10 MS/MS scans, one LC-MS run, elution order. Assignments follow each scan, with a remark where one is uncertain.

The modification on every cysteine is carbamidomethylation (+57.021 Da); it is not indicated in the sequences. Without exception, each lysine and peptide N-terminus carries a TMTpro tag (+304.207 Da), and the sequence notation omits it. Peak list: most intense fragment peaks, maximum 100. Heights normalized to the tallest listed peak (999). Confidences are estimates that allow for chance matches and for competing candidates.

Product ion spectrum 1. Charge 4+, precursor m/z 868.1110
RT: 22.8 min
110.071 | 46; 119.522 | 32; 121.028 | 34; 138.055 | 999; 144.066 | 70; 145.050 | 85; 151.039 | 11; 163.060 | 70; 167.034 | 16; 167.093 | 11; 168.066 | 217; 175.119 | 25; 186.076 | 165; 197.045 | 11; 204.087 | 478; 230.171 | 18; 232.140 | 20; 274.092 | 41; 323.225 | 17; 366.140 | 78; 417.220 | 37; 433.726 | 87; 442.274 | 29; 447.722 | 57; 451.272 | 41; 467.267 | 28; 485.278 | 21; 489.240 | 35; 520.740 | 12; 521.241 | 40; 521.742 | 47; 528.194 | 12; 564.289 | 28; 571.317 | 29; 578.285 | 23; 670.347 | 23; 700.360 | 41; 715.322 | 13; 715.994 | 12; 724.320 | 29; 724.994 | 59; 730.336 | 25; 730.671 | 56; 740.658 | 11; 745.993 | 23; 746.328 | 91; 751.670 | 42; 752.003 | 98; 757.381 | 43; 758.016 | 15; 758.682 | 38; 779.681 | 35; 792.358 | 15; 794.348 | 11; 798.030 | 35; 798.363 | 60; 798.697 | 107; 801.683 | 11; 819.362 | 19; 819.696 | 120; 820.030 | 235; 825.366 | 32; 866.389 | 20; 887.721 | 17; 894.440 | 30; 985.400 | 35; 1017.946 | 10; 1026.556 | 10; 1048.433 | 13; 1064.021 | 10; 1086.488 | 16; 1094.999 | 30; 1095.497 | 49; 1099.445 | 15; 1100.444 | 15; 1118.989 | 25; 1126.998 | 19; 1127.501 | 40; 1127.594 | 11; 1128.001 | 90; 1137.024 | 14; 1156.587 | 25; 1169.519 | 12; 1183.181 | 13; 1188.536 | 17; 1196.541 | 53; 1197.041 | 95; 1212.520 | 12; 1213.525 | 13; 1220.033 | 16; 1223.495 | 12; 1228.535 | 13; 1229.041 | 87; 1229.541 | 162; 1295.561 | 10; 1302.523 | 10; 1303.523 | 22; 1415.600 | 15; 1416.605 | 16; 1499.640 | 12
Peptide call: HEEGHM(+15.99)LN(+1216.42)CTCFGQGR
Chance of being right: 0.90
Error: +2.1 ppm
Intensity explained: 56%
Observed mass: 3468.415 Da
Peaks accounted for: 175.119 = y1, 232.140 = y2, 417.220 = y4, 564.289 = y5, 724.320 = y6, 825.366 = y7, 985.400 = y8, 1099.445 = y9, 1212.520 = y10, 442.274 = b1, 571.317 = b2, 700.360 = b3, 757.381 = b4, 894.440 = b5, 447.722 = b5++, 521.241 = b6++, 1295.561 = y11-CH4SO, 138.055 = HexNAc fragment, 144.066 = HexNAc fragment, 168.066 = HexNAc-2H2O, 186.076 = HexNAc-H2O, 204.087 = HexNAc, 366.140 = HexHexNAc, 528.194 = Hex2HexNAc, 751.670 = Y0+++, 819.362 = Y1+++, 1126.998 = Y0++, 1228.535 = Y1++, 110.071 = immonium H, 521.742 = b6++ iso1, 752.003 = Y0+++ iso1, 1100.444 = y9 iso1, 1127.501 = Y0++ iso1, 1128.001 = Y0++ iso2, 1213.525 = y10 iso1

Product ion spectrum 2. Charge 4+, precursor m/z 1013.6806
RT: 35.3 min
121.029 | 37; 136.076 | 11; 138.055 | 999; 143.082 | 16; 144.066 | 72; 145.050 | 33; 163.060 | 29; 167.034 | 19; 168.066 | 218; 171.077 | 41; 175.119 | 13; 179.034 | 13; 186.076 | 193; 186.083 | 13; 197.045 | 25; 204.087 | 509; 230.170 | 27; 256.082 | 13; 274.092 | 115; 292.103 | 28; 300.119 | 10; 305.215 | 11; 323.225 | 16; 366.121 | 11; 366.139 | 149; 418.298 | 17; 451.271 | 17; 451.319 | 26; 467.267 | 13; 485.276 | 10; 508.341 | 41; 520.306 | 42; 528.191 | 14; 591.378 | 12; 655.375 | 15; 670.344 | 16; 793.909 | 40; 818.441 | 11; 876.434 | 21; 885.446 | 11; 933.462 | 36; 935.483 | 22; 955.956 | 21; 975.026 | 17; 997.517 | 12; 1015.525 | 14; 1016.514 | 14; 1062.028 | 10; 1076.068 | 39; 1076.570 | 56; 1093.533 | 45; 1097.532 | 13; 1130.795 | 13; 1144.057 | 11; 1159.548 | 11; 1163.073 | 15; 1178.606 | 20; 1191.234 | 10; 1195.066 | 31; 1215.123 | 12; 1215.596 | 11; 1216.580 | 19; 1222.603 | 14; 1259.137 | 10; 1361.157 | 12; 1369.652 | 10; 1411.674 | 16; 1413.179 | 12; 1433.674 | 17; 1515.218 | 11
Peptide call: ISEENETTCYM(+15.99)GK plus an N-glycan near 1865 Da; its composition is open, taking the precursor as the M+1 isotope peak
Chance of being right: 0.90
Observed mass: 4050.693 Da
Peaks accounted for: 451.319 = y1, 508.341 = y2, 655.375 = y3, 818.441 = y4, 418.298 = b1, 591.378 = y3-CH4SO, 1015.525 = y6-CH4SO, 138.055 = HexNAc fragment, 144.066 = HexNAc fragment, 168.066 = HexNAc-2H2O, 186.076 = HexNAc-H2O, 204.087 = HexNAc, 366.139 = HexHexNAc, 528.191 = Hex2HexNAc, 1093.533 = Y0++, 1195.066 = Y1++, 136.076 = immonium Y, 305.215 = intact tag

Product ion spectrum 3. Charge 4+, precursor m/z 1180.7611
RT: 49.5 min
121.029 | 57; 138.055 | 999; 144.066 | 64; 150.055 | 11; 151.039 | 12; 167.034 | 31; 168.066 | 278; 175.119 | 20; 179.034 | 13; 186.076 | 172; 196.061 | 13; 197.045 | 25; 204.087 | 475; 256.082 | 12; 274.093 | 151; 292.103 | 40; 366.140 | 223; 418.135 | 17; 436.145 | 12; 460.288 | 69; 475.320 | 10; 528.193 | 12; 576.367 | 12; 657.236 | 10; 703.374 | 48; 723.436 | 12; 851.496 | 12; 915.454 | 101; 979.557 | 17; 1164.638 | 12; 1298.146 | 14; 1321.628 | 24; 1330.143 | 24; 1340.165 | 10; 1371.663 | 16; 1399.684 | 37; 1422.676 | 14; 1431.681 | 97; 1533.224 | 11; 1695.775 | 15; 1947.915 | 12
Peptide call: GLTFQQNASSM(+15.99)CVPDQDTAIR, glycosylated (about 2061 Da of glycan, composition uncertain)
Chance of being right: 0.90
Observed mass: 4719.015 Da
Peaks accounted for: 175.119 = y1, 460.288 = y4, 703.374 = y6, 915.454 = y8, 475.320 = b2, 576.367 = b3, 723.436 = b4, 851.496 = b5, 979.557 = b6, 1164.638 = b8, 138.055 = HexNAc fragment, 144.066 = HexNAc fragment, 168.066 = HexNAc-2H2O, 186.076 = HexNAc-H2O, 204.087 = HexNAc, 366.140 = HexHexNAc, 528.193 = Hex2HexNAc, 1330.143 = Y0++, 1431.681 = Y1++, 1533.224 = Y2++

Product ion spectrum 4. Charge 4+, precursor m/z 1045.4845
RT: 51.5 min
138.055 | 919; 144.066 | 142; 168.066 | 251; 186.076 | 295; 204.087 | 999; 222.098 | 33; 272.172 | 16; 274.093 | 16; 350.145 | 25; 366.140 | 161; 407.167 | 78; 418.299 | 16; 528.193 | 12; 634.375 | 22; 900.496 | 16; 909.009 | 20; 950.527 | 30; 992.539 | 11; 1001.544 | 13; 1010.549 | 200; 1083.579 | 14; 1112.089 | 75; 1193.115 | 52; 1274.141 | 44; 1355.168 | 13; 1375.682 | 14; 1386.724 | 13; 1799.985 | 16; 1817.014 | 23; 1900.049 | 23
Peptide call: ITDIENGSLANIPR, glycosylated (about 2362 Da of glycan, composition uncertain)
Chance of being right: 0.90
Observed mass: 4177.909 Da
Peaks accounted for: 272.172 = y2, 418.299 = b1, 634.375 = b3, 138.055 = HexNAc fragment, 144.066 = HexNAc fragment, 168.066 = HexNAc-2H2O, 186.076 = HexNAc-H2O, 204.087 = HexNAc, 366.140 = HexHexNAc, 528.193 = Hex2HexNAc, 909.009 = Y0++, 1010.549 = Y1++, 1083.579 = Y1+Fuc++, 1112.089 = Y2++, 1193.115 = Y3++, 1274.141 = Y4++, 1355.168 = Y5++, 1817.014 = Y0

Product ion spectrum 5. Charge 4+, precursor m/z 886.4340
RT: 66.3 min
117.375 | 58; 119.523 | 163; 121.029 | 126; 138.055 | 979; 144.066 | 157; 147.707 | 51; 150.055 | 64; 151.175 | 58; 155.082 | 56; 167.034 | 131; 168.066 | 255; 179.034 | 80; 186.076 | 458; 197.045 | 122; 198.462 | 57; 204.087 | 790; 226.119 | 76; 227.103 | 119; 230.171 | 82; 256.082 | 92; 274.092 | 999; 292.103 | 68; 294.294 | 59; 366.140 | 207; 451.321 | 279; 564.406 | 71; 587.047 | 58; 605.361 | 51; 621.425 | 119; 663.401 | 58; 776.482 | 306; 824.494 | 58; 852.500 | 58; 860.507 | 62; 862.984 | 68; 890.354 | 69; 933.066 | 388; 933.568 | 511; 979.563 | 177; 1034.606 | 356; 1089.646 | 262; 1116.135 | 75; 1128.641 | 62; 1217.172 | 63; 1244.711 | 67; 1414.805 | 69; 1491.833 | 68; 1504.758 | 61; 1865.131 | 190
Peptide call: SATVIPEIEGIK, carrying O-linked sugar of composition HexNAc3Hex3NeuAc2 (+1677.587 Da) at an undetermined site
Chance of being right: 0.90
Observed mass: 3541.707 Da
Peaks accounted for: 451.321 = y1, 564.406 = y2, 621.425 = y3, 1089.646 = y7, 663.401 = b4, 776.482 = b5, 1244.711 = b9, 1414.805 = b11, 138.055 = HexNAc fragment, 144.066 = HexNAc fragment, 168.066 = HexNAc-2H2O, 186.076 = HexNAc-H2O, 204.087 = HexNAc, 274.092 = NeuAc-H2O, 292.103 = NeuAc, 366.140 = HexHexNAc, 933.066 = Y0++, 1034.606 = Y1++, 1865.131 = Y0, 227.103 = int. PE, 933.568 = Y0++ iso1

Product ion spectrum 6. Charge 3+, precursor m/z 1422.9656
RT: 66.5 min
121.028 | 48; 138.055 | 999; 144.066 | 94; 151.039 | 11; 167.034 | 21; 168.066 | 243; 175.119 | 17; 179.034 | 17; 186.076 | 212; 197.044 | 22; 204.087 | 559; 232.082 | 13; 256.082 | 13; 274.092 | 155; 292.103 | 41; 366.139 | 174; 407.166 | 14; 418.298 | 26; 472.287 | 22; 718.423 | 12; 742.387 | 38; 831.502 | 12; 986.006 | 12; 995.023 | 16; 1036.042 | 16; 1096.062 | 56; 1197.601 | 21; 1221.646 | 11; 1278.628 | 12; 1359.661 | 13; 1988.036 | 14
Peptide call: LANLTQGEDQYYLR carrying about 2279 Da of N-glycan of unsettled composition
Chance of being right: 0.90
Observed mass: 4265.875 Da
Peaks accounted for: 175.119 = y1, 742.387 = y5, 418.298 = b1, 138.055 = HexNAc fragment, 144.066 = HexNAc fragment, 168.066 = HexNAc-2H2O, 186.076 = HexNAc-H2O, 204.087 = HexNAc, 274.092 = NeuAc-H2O, 292.103 = NeuAc, 366.139 = HexHexNAc, 1096.062 = Y1++, 1197.601 = Y2++, 1278.628 = Y3++, 1359.661 = Y4++, 1988.036 = Y0

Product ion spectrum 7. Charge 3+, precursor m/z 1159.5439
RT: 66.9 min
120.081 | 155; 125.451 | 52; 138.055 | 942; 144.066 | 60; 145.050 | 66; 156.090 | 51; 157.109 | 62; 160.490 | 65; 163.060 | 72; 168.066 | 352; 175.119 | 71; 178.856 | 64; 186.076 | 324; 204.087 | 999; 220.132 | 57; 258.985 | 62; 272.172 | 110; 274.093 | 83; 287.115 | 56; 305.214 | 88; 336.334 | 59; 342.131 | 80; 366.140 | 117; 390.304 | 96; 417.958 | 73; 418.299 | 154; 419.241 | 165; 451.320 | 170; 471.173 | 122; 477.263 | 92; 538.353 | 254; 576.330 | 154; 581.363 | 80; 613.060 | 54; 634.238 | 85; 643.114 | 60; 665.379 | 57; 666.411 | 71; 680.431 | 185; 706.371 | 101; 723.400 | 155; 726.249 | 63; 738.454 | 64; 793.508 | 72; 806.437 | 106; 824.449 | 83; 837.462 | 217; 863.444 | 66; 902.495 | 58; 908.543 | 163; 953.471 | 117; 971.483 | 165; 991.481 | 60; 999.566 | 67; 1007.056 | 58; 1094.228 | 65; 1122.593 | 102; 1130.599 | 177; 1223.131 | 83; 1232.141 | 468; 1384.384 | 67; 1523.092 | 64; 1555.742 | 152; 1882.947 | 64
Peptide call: IYVLDGTQN(+1216.42)DTAFVFPR
Chance of being right: 0.90
Error: +0.3 ppm
Intensity explained: 58%
Observed mass: 3475.610 Da
Peaks accounted for: 175.119 = y1, 272.172 = y2, 419.241 = y3, 665.379 = y5, 837.462 = y7, 418.299 = b1, 581.363 = b2, 680.431 = b3, 793.508 = b4, 908.543 = b5, 157.109 = y1-H2O, 390.304 = a1, 138.055 = HexNAc fragment, 144.066 = HexNAc fragment, 168.066 = HexNAc-2H2O, 186.076 = HexNAc-H2O, 204.087 = HexNAc, 366.140 = HexHexNAc, 1130.599 = Y0++, 1232.141 = Y1++, 120.081 = immonium F, 305.214 = intact tag

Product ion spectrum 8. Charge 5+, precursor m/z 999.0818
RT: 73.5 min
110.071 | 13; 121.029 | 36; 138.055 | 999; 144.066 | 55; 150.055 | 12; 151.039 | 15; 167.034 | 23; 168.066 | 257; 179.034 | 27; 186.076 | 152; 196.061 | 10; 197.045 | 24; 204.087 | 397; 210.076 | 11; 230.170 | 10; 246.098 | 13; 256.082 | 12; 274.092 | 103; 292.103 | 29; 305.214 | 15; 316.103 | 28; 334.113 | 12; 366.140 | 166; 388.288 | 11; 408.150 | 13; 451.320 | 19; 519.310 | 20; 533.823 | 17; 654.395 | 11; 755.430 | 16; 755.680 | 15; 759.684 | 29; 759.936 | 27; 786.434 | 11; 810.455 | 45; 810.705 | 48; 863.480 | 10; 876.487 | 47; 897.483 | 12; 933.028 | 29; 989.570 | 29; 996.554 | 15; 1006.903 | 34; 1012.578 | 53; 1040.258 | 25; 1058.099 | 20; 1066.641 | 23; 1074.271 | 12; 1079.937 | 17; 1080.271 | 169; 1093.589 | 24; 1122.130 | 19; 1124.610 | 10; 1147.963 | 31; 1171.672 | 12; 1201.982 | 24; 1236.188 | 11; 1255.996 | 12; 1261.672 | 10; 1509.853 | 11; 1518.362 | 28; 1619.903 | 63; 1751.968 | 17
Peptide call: VDKDLQSLEDILHQVENK carrying about 1955 Da of N-glycan of unsettled composition, taking the precursor as the M+1 isotope peak
Chance of being right: 0.90
Observed mass: 4990.373 Da
Peaks accounted for: 451.320 = y1, 1171.672 = y7, 519.310 = b2, 1066.641 = b4, 533.823 = b4++, 654.395 = b6++, 1751.968 = b10, 876.487 = b10++, 933.028 = b11++, 989.570 = b12++, 1058.099 = b13++, 1122.130 = b14++, 1236.188 = b16++, 1619.903 = b9-NH3, 810.455 = b9-NH3++, 138.055 = HexNAc fragment, 144.066 = HexNAc fragment, 168.066 = HexNAc-2H2O, 186.076 = HexNAc-H2O, 204.087 = HexNAc, 274.092 = NeuAc-H2O, 292.103 = NeuAc, 366.140 = HexHexNAc, 759.684 = Y0++++, 1012.578 = Y0+++, 1080.271 = Y1+++, 1147.963 = Y2+++, 1201.982 = Y3+++, 1255.996 = Y4+++, 1518.362 = Y0++, 110.071 = immonium H, 305.214 = intact tag, 759.936 = Y0++++ iso1

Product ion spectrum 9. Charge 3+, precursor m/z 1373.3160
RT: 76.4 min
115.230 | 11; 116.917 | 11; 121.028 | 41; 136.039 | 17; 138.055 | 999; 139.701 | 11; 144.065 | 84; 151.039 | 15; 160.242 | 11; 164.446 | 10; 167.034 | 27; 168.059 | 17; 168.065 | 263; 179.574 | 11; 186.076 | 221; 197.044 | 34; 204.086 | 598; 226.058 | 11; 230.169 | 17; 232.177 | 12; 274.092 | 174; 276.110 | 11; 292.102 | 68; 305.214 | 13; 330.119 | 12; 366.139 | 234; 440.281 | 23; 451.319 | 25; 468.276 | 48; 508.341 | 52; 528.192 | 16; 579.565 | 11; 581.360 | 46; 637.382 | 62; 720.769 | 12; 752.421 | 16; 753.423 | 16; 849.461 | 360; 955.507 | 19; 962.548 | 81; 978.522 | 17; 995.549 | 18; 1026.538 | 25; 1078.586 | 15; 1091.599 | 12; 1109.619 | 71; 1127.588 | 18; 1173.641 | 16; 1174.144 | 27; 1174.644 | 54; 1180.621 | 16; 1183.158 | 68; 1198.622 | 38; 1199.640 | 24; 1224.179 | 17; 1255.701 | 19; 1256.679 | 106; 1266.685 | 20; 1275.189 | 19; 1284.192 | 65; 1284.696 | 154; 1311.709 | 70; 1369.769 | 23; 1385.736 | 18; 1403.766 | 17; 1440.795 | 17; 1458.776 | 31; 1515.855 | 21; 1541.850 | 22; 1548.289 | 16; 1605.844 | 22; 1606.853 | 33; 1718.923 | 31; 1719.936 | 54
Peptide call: unidentified
Observed mass: 4116.926 Da

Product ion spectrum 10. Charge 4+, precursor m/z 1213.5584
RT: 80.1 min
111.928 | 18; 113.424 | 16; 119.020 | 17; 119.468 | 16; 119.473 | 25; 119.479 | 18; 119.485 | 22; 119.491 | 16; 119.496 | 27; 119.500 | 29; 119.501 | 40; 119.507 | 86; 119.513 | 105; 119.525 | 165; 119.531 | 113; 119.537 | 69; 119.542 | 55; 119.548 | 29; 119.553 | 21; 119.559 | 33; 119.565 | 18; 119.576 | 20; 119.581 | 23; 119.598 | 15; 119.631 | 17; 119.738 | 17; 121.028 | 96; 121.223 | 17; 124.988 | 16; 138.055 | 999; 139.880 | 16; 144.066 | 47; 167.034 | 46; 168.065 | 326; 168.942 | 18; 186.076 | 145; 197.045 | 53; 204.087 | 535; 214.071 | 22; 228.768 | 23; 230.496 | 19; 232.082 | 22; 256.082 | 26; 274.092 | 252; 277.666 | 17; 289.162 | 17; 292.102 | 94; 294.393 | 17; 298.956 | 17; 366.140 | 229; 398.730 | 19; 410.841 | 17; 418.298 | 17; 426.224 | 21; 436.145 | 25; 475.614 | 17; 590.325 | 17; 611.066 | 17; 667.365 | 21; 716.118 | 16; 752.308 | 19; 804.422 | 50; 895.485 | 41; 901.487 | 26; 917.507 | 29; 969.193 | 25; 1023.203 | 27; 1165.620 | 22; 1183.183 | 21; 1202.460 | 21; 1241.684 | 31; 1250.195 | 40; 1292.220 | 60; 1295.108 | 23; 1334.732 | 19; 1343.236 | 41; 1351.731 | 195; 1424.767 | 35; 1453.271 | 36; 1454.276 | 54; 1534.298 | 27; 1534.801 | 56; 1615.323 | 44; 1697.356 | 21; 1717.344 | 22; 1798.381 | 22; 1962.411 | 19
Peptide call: LGSFEGLVN(+2350.83)LTFIHLQHNR isolated at M+1
Chance of being right: 0.90
Intensity explained: 63%
Observed mass: 4850.204 Da (M+1 peak)
Peaks accounted for: 289.162 = y2, 426.224 = y3, 667.365 = y5, 804.422 = y6, 917.507 = y7, 1165.620 = y9, 418.298 = b1, 895.485 = b6, 138.055 = HexNAc fragment, 144.066 = HexNAc fragment, 168.065 = HexNAc-2H2O, 186.076 = HexNAc-H2O, 204.087 = HexNAc, 274.092 = NeuAc-H2O, 292.102 = NeuAc, 366.140 = HexHexNAc, 901.487 = Y1+++, 969.193 = Y2+++, 1023.203 = Y3+++, 1250.195 = Y0++, 1351.731 = Y1++, 1424.767 = Y1+Fuc++, 1453.271 = Y2++, 1534.298 = Y3++, 1615.323 = Y4++, 1534.801 = Y3++ iso1

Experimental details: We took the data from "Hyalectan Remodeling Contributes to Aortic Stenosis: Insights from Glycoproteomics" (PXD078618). The biological material was derived from Homo sapiens. Guanidine HCl extracts of valve leaflets; reduction, alkylation, trypsin/LysC digestion, C18 cleanup, TMTpro 16plex labelling, HILIC-Z glycopeptide enrichment into 16 fractions; nanoLC C18 on Orbitrap Ascend with HCD-alt-EThcD. Sample details: material: aortic valve leaflet; extract: guanidine HCl extract, glycopeptide enriched (HILIC-Z); multiplexed groups: control valve, noncalcified and calcified regions of diseased valve, pooled reference. The proteins underwent trypsin digestion. Instrument and fragmentation method: Orbitrap Ascend, HCD.